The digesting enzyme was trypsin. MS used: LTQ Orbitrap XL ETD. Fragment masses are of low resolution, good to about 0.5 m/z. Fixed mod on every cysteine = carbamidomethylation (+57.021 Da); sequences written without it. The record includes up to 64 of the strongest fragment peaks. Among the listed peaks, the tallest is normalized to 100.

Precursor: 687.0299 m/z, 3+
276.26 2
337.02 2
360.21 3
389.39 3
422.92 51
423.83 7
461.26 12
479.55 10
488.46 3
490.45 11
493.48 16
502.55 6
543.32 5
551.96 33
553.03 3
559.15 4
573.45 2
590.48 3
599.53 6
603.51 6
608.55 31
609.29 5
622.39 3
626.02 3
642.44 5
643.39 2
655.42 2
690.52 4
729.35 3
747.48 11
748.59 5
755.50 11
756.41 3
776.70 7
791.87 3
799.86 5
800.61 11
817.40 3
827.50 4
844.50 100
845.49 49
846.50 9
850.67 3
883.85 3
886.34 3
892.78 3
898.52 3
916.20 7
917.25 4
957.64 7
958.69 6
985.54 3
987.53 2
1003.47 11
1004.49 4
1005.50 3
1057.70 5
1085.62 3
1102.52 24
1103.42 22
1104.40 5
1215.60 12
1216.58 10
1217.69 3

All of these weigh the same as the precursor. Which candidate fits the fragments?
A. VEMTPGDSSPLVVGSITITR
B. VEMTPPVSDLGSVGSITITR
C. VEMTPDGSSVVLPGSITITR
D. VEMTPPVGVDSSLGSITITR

VEMTPDGSSVVLPGSITITR, labeled C.

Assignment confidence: 0.99
Ions assigned: y8 = 844.50, y8^2+ = 422.92, y8 iso1 = 845.49, b11^2+ = 551.96, b12^2+ = 608.55, b11 = 1102.52, b10-H2O^2+ = 493.48, b12 = 1215.60, b4 = 461.26, y7 = 747.48, b10 = 1003.47, y4 = 490.45, b12 iso1 = 1216.58, y9^2+ = 479.55, y18^2+ = 916.20, y9 = 957.64, y5 = 603.51, y7 iso1 = 748.59, y6 = 690.52, b10 iso1 = 1004.49, y17^2+ = 850.67, b8 = 817.40, b3 = 360.21, y3 = 389.39, y2 = 276.26